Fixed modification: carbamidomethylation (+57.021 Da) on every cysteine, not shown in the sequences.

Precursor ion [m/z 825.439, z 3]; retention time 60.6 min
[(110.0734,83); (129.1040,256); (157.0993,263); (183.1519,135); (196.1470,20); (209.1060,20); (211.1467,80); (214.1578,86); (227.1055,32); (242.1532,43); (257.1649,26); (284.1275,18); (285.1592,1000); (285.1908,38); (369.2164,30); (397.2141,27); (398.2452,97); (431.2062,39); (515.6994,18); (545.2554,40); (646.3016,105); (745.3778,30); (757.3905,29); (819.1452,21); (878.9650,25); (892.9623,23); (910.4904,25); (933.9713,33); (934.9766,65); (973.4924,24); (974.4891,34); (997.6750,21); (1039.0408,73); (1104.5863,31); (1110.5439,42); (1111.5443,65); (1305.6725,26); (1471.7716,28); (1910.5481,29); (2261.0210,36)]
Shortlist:
1. GVQIPLPEGINFVHEVVTNHAGF [fairly high, 90%]
PTMs: none
Matched intensity: 82%
Bonds covered: 10 of 22
Protein match: Phospholipid transfer protein (PLTP, P55058)
Taxon: Homo sapiens
Residues the ladder does not order: G1-V2, P5-L6, P7-V13, E15-V16, H20-F23
Fragment assignments:
431.2062	y4
545.2554	y5
646.3016	y6
745.3778	y7
973.4924	y9
1110.5439	y10
933.9713	y17^2
1039.0408	y19^2
157.0993	b2
285.1592	b3
398.2452	b4
129.1040	a2
257.1649	a3
183.1519	IP-CO internal
209.1060	HA internal
211.1467	IP internal
214.1578	QI-CO internal
227.1055	PE internal
242.1532	QI internal
284.1275	PEG internal
397.2141	LPEG internal
110.0734	H immonium

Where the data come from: The biological source of the sample is Homo sapiens. Fragmentation was done with HCD.